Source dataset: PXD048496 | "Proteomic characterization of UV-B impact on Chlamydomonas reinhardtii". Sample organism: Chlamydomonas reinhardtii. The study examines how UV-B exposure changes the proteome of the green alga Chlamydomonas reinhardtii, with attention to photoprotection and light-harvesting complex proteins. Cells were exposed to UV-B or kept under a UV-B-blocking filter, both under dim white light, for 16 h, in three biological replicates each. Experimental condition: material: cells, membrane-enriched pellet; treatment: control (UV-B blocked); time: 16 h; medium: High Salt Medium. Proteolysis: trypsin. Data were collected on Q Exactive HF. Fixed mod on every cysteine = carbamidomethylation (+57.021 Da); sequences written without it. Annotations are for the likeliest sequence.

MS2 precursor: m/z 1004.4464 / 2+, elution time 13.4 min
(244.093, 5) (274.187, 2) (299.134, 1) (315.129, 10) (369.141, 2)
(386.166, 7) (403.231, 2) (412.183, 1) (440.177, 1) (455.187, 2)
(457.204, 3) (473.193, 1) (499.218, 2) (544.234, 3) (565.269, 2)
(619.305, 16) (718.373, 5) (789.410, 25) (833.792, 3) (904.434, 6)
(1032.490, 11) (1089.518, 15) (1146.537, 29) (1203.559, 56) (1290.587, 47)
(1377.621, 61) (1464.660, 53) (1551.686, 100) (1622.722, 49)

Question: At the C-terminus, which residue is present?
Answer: R = arginine.

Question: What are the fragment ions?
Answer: 244.09 = b2; 274.19 = y2; 315.13 = b3; 369.14 = b4-NH3; 386.17 = b4; 403.23 = y3; 440.18 = b5-NH3; 457.20 = b5; 544.23 = b6; 619.31 = y5; 718.37 = y6; 789.41 = y7; 904.43 = y8; 1032.49 = y10; 1089.52 = y11; 1146.54 = y12; 1203.56 = y13; 1290.59 = y14; 1377.62 = y15; 1464.66 = y16; 1551.69 = y17; 1622.72 = y18

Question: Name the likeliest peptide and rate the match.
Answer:
#1 DQAAASSSSGGGGADAVSEEVR (99%)

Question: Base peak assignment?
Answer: The identity of the m/z 1551.686 peak is y17: the last 17 residues (SSSSGGGGADAVSEEVR), charge 1+.

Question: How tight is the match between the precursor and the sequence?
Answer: The expected m/z is 1004.4461, making the error +0.3 ppm.

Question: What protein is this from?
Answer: Prostaglandin E synthase 2 (CHLRE_07g319100v5, A0A2K3DIW8), residues 226 to 247.